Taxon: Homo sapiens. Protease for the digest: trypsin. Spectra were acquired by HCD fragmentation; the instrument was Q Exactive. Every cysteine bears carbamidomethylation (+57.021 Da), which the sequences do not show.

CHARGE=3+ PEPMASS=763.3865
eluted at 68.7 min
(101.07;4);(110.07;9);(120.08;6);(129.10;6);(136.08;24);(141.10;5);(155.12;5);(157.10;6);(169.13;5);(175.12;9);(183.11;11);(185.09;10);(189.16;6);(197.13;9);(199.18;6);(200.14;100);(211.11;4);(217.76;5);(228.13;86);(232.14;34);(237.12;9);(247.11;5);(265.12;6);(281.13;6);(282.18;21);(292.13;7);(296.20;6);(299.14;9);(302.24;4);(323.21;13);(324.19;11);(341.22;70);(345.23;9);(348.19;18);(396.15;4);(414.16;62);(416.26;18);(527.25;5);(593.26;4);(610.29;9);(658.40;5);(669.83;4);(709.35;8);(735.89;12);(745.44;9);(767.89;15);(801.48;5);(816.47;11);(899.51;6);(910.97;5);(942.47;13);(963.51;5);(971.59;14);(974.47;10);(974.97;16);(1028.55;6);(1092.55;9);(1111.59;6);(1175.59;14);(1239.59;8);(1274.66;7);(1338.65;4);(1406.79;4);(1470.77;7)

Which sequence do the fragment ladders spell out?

Charge 3+ and m/z 763.3865 put the neutral mass of the precursor at 2287.138 Da.

y-ion ladder, read starting at the C-terminus, from H2O plus a proton (19.018):
y1 175.12: +156.10 = R
y2 232.14: +57.02 = G
y3 345.23: +113.09 = L/I
y4 416.26: +71.03 = A
y ion 658.40: +242.14 = a gap that could be E + L/I, or K + N
y ion 745.44: +87.04 = S
y ion 816.47: +71.03 = A
y ion 963.51: +147.04 = M(+15.99)
y ion 1092.55: +129.04 = E
y ion 1239.59: +147.04 = M(+15.99)
y ion 1338.65: +99.06 = V
Last y ion to whole peptide (MH+): 949.49 = a stretch of undetermined residues

b series, read from the N-terminus, beginning at a proton (1.007):
b2 228.13: +227.12 = a gap that could be A + R, or L/I + N, or Q + V
b3 341.22: +113.09 = L/I

The complement of y 1338.65 lies 609.28 from b 341.22: a stretch of undetermined residues

These steps get as far as <gap 227.12>L<gap 609.28>VM[Oxidation]EM[Oxidation]AS<gap 242.14>ALGR, leaving the gaps open. Leu and Ile weigh the same, so both are written L.

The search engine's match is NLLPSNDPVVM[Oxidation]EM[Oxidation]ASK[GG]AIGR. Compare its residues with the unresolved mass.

The gap of 227.12 is NL, calculated 227.127.
The gap of 609.28 is PSNDPV, calculated 609.276.
The gap of 242.14 is K[GG], calculated 242.138.
Whole peptide: calculated 2287.130 Da, measured 2287.138.

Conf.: 99%
Ion assignments:
int. PS-CO: 157.10
int. PV-CO: 169.13
y1: 175.12
int. PS: 185.09
int. PV: 197.13
a2: 200.14
b2-NH3: 211.11
b2: 228.13
y2: 232.14
int. PSN-H2O: 281.13
int. PVV: 296.20
int. PSN: 299.14
b3-H2O: 323.21
b3-NH3: 324.19
b3: 341.22
y3: 345.23
int. PSND: 414.16
y4: 416.26
int. PSNDPV: 610.29
y5: 658.40
y11++: 669.83
y13-CH4SO++: 735.89
y6: 745.44
y13++: 767.89
y7: 816.47
y8-CH4SO: 899.51
y17-CH4SO++: 942.47
y8: 963.51
y17++: 974.47
y17++ iso1: 974.97
y9-CH4SO: 1028.55
y9: 1092.55
y10-CH4SO: 1175.59
y10: 1239.59
y11-CH4SO: 1274.66
y11: 1338.65
y13-CH4SO: 1470.77